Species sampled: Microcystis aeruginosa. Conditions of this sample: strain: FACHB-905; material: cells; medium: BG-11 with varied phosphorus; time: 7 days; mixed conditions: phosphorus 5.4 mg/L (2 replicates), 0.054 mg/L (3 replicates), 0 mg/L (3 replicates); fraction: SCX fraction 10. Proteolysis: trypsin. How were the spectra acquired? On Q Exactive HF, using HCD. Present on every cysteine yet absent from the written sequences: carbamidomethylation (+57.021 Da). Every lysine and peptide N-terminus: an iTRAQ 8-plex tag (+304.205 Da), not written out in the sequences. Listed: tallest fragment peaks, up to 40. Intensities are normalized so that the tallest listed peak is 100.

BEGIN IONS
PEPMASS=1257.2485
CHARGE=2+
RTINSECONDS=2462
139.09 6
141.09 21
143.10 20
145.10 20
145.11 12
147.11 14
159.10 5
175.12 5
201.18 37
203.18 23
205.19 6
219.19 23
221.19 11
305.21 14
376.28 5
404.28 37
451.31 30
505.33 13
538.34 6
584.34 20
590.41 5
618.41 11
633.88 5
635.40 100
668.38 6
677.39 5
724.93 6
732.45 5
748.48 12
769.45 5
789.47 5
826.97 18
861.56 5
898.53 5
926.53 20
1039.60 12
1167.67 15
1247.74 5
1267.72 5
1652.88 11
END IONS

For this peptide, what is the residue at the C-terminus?
Lysine (K)

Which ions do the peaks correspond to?
451.31 -> y1; 538.34 -> y2; 635.40 -> y3; 748.48 -> y4; 861.56 -> y5; 1247.74 -> y9; 404.28 -> b1; 505.33 -> b2; 618.41 -> b3; 732.45 -> b5; 789.47 -> b6; 926.53 -> b7; 1039.60 -> b8; 1167.67 -> b9; 584.34 -> b9^2+; 633.88 -> b10^2+; 677.39 -> b11^2+; 769.45 -> b13^2+; 1652.88 -> b14; 826.97 -> b14^2+; 668.38 -> b11-H2O^2+; 724.93 -> b12-H2O^2+; 376.28 -> a1; 590.41 -> a3; 898.53 -> a7; 305.21 -> intact tag

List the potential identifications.
VTLGGGHLQVSLADLLPSK
Conf.: 99%

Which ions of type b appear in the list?
b1, b2, b3, b5, b6, b7, b8, b9, b10, b11, b13 and b14.